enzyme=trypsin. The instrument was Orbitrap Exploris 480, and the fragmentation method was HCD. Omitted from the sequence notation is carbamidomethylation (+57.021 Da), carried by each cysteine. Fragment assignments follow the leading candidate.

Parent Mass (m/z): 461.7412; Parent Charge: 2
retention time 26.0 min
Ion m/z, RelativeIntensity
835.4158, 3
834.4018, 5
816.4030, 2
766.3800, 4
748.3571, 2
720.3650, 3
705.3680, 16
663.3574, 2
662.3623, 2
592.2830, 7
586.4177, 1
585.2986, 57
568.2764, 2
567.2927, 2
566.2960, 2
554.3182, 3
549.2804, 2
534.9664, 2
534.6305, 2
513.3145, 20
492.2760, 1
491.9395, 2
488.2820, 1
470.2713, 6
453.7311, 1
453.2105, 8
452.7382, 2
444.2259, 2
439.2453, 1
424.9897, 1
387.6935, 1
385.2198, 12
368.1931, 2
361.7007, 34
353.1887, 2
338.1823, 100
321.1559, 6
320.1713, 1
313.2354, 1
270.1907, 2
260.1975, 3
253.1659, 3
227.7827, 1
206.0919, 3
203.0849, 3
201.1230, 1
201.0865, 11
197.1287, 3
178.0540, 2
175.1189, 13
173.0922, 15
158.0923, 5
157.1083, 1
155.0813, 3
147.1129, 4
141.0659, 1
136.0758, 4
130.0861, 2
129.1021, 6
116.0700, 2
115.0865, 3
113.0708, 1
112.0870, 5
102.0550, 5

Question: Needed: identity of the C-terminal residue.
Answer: R, arginine.

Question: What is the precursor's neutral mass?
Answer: Applying (m/z − 1.00728) × 2 yields 921.468 Da.

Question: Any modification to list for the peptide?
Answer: No modifications to list.

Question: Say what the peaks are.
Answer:
- Imm-E, 102.0550
- Imm-R-NH3, 112.0870
- Imm-Y, 136.0758
- y1-H2O, 157.1083
- y1-NH3, 158.0923
- a2, 173.0922
- y1, 175.1189
- b2, 201.0865
- int(LR), 270.1907
- y2-H2O, 320.1713
- y2-NH3, 321.1559
- y2, 338.1823
- y5-NH3^2+, 353.1887
- y5^2+, 361.7007
- int(LRD), 385.2198
- prec-H2O^2+, 452.7382
- y3, 453.2105
- b4, 470.2713
- b5-H2O, 567.2927
- b5-NH3, 568.2764
- b5, 585.2986
- y4-NH3, 592.2830
- y5-NH3, 705.3680
- a6, 720.3650
- b6, 748.3571
- y6-NH3, 834.4018

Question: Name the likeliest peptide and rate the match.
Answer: {"AELRDYR": 0.95}

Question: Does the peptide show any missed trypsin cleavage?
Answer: Number missed: 1, directly after R4.

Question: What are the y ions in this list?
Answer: y1, y2, y3 and y5.